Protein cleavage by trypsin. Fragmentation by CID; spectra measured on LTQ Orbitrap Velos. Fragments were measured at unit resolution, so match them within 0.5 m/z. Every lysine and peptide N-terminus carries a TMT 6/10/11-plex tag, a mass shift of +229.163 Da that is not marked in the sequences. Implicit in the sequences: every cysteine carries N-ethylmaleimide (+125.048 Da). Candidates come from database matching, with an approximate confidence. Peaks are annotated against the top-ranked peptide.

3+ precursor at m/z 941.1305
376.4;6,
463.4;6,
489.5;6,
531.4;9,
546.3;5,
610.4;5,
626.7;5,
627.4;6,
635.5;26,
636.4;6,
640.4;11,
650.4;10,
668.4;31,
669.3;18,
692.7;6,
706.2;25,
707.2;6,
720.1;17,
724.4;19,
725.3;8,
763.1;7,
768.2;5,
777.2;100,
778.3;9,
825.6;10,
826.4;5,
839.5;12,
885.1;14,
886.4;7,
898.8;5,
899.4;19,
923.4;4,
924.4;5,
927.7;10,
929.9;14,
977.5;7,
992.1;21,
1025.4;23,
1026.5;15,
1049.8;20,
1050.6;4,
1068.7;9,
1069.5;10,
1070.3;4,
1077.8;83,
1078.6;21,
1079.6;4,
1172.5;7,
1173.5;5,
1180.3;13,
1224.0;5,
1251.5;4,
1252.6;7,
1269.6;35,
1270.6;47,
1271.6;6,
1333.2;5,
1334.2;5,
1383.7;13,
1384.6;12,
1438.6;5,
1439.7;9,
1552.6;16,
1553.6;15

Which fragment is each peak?
376.4 -> y1 +K, 463.4 -> y2 +S, 610.4 -> y3 +F, 724.4 -> y4 +N, 839.5 -> y5 +D, 1025.4 -> y7 +GE, 1172.5 -> y8 +F, 1269.6 -> y9 +P, 635.5 -> y9²⁺, 1383.7 -> y10 +N, 1077.8 -> y17²⁺, 531.4 -> b3 +TIS, 668.4 -> b4 +H, 977.5 -> b7 +PPD, 489.5 -> b7²⁺, 1438.6 -> b11, 720.1 -> b11²⁺, 1552.6 -> b12 +N, 777.2 -> b12²⁺, 825.6 -> b13²⁺ +P, 899.4 -> b14²⁺ +F, 927.7 -> b15²⁺ +G, 992.1 -> b16²⁺ +E, 1049.8 -> b17²⁺ +D, 1180.3 -> b19²⁺ +NF, 1251.5 -> y9-H2O, 1068.7 -> y17-H2O²⁺, 650.4 -> b4-H2O, 640.4 -> a4, 725.3 -> y4 13C, 1026.5 -> y7 13C, 1173.5 -> y8 13C, 1384.6 -> y10 13C, 1553.6 -> b12 13C

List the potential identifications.
1. TISHPPDMSGWNPFGEDNFSK, 99%

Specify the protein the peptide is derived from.
BMP-2-inducible protein kinase (Bmp2k, Q91Z96), residues 601 to 621.

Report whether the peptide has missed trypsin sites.
None were missed.

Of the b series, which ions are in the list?
b3, b4, b7, b11, b12, b13, b14, b15, b16, b17 and b19.

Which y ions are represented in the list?
y1, y2, y3, y4, y5, y7, y8, y9, y10 and y17.